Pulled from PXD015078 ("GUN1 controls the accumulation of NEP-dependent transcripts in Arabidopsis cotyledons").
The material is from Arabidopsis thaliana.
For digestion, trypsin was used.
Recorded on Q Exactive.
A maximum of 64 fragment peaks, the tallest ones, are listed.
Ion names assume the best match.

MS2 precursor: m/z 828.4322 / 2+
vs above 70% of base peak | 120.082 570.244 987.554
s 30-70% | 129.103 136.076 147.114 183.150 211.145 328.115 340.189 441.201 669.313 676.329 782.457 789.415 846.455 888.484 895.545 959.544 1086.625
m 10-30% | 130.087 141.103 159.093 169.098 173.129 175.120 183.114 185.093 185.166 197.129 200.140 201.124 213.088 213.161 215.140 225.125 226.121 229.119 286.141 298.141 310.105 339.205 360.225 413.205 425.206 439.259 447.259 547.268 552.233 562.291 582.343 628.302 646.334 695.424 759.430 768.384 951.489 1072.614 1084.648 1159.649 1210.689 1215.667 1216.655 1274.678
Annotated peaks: 147.114 (y(1)); 360.225 (y(4)); 447.259 (y(5)); 562.291 (y(6)); 676.329 (y(7)); 789.415 (y(8)); 888.484 (y(9)); 987.554 (y(10)); 1086.625 (y(11)); 1215.667 (y(12)); 328.115 (b(3)); 441.201 (b(4)); 570.244 (b(5)); 669.313 (b(6)); 768.384 (b(7)); 129.103 (y(1)-H2O); 130.087 (y(1)-NH3); 310.105 (b(3)-H2O); 552.233 (b(5)-H2O); 413.205 (a(4)); 340.189 (internal PLE); 439.259 (internal PLEV)
Peptide call: (+27.99)-DSPLEVVVLNDSGGVK - more likely than not; or DS(+27.99)PLEVVVLNDSGGVK - less likely
The site of the modification is ambiguous.
Neutral mass: 1654.850 Da